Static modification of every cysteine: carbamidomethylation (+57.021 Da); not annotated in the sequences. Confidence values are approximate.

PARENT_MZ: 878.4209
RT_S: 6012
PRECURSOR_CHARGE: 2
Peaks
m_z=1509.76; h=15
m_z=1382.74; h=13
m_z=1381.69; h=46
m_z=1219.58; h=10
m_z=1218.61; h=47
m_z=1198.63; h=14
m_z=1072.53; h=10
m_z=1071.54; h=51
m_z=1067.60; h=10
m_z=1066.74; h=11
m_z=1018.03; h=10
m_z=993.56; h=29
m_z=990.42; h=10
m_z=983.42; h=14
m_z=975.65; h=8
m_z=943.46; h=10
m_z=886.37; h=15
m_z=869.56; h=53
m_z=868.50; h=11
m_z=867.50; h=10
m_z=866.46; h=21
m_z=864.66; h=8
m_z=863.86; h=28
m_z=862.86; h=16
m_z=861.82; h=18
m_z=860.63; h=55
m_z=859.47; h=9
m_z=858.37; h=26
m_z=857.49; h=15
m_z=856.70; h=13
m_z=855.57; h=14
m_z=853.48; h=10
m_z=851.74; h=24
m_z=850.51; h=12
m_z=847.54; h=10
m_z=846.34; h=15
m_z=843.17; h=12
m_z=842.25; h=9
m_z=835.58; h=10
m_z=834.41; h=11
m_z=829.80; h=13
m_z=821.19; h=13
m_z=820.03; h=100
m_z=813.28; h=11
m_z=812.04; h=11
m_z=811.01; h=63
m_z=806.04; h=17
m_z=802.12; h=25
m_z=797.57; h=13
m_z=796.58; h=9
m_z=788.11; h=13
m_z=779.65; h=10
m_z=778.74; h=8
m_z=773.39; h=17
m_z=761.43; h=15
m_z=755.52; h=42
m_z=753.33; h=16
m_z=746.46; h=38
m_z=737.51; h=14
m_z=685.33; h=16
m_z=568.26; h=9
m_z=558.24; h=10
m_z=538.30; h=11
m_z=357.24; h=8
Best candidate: FSSHVGGTLGQFYQEV [99%]
Modifications: none | Formula: C80H114N20O25 | Calculated mass: 1754.8264 Da | Precursor error: +0.5 ppm | Cleavages seen: 10 of 15 | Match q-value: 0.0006 | Source protein: Inter-alpha-trypsin inhibitor heavy chain H4 (ITIH4, Q14624) | Residues: 867-882 | Species: Homo sapiens | Order not shown by the fragments: F1-S2, S3-V5, G6-T8
Annotated peaks:
| m/z | ion |
|---|---|
| 357.24 | y3-18 |
| 538.30 | y4 |
| 558.24 | b5 |
| 685.33 | y5 |
| 755.52 | b14^2 |
| 761.43 | y14^2 |
| 773.39 | b8 |
| 820.03 | b15^2 |
| 868.50 | b9-18 |
| 869.56 | p-18^2 |
| 886.37 | b9 |
| 943.46 | b10 |
| 983.42 | y8 |
| 1071.54 | b11 |
| 1072.53 | b11 13C |
| 1198.63 | y11 |
| 1218.61 | b12 |
| 1219.58 | b12 13C |
| 1381.69 | b13 |
| 1382.74 | b13 13C |
| 1509.76 | b14 |

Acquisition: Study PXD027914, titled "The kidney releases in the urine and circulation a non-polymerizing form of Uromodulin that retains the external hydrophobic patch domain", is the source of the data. The sample was taken from Homo sapiens. Conditions of this sample: method: Orbitrap Fusion Lumos, trypsin digest, CID. The protease here was trypsin. Fragmented using CID. Fragments were measured at unit resolution, so match them within 0.5 m/z.